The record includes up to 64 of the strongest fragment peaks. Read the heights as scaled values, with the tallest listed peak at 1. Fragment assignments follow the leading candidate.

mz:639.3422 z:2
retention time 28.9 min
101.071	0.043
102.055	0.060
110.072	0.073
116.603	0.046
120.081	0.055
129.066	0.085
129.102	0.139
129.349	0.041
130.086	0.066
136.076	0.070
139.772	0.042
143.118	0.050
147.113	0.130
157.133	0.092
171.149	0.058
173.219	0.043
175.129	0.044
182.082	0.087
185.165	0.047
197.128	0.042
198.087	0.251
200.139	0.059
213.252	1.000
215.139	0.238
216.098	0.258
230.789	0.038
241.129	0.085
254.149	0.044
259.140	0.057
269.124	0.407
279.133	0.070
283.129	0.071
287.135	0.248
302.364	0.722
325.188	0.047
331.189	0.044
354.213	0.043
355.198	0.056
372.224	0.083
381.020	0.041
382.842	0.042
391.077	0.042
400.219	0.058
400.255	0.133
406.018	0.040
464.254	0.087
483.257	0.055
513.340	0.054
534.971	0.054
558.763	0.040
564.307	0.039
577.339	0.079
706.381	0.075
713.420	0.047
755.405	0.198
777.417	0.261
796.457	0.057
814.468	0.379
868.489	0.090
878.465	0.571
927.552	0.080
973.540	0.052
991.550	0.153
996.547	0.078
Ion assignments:
* 101.07 = a2
* 102.06 = immonium E
* 129.07 = b2
* 129.10 = y1-H2O
* 130.09 = y1-NH3
* 147.11 = y1
* 198.09 = b3-H2O
* 216.10 = b3
* 259.14 = a4
* 269.12 = b4-H2O
* 287.14 = b4
* 372.22 = a5
* 400.22 = b5
* 400.26 = y4-CH4SO
* 464.25 = y4
* 483.26 = b6-H2O
* 513.34 = y5-CH4SO
* 577.34 = y5
* 706.38 = y6
* 713.42 = y7-CH4SO
* 777.42 = y7
* 814.47 = y8-CH4SO
* 878.47 = y8
* 927.55 = y9-CH4SO
* 973.54 = y9-H2O
* 991.55 = y9
Candidates:
* AGSALTAEIGLM[Oxidation]K: 0.99
PTMs: oxidation on M12
Chemical formula: C54H96N14O19S
Intensity explained: 49%
Measured neutral mass: 1276.670 Da
Order taken from the database: A1-G2, G10-M12

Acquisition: The sample was sourced from Legionella pneumophila. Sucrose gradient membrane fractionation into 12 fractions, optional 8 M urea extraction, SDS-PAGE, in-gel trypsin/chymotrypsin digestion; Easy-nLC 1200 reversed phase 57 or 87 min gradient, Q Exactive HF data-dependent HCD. Digestion enzyme: trypsin. The experiment used HCD for fragmentation.